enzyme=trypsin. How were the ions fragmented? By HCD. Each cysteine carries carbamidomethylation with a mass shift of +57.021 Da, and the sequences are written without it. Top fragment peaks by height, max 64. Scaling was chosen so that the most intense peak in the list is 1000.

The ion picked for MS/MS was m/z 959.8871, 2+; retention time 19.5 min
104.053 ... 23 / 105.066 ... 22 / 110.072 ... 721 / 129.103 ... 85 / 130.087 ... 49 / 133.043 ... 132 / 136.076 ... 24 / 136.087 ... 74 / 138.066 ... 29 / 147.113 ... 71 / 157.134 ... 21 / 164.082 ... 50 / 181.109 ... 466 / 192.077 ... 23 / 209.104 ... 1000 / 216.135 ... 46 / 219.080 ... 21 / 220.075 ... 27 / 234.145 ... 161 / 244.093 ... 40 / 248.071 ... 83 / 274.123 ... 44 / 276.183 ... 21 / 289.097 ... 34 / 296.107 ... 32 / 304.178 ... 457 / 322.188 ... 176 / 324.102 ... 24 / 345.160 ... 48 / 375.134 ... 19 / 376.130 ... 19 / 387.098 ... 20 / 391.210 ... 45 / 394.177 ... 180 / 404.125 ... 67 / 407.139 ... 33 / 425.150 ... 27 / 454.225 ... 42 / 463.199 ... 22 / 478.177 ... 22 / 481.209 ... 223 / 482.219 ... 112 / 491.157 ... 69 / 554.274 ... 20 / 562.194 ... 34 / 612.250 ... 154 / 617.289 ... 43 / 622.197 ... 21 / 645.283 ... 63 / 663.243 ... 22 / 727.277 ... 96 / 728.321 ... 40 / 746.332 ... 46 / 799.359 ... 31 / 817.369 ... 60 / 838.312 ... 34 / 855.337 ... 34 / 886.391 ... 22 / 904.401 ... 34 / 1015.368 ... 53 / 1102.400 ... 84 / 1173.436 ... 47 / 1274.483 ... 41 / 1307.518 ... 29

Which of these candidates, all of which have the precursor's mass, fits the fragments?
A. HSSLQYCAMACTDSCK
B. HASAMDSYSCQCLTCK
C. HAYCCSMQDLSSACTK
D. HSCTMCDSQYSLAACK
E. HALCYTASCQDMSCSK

Answer: E
Matched b and y ions stand at 2 for A, 2 for B, 2 for C, 1 for D and 19 for E.

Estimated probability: 99%
Fragment assignments: immonium M = 104.053; immonium H = 110.072; y1-H2O = 129.103; y1-NH3 = 130.087; immonium C(cam) = 133.043; immonium Y = 136.076; y1 = 147.113; a2 = 181.109; b2 = 209.104; y2-H2O = 216.135; int. MS = 219.080; int. SC-CO = 220.075; y2 = 234.145; int. QD = 244.093; int. SC = 248.071; int. LC = 274.123; int. CQ = 289.097; int. CY-CO = 296.107; b3-H2O = 304.178; b3 = 322.188; int. CY = 324.102; int. ALC = 345.160; int. QDM = 375.134; int. SCQ = 376.130; y3 = 394.177; int. CQD = 404.125; int. CYT-H2O = 407.139; int. CYT = 425.150; a4 = 454.225; y4-H2O = 463.199; y4 = 481.209; b4 = 482.219; int. SCQD = 491.157; y5 = 612.250; a5 = 617.289; b5 = 645.283; y6 = 727.277; b6-H2O = 728.321; b6 = 746.332; b7-H2O = 799.359; b7 = 817.369; y7-NH3 = 838.312; y7 = 855.337; b8-H2O = 886.391; b8 = 904.401; y8 = 1015.368; y9 = 1102.400; y10 = 1173.436; y11 = 1274.483; b11 = 1307.518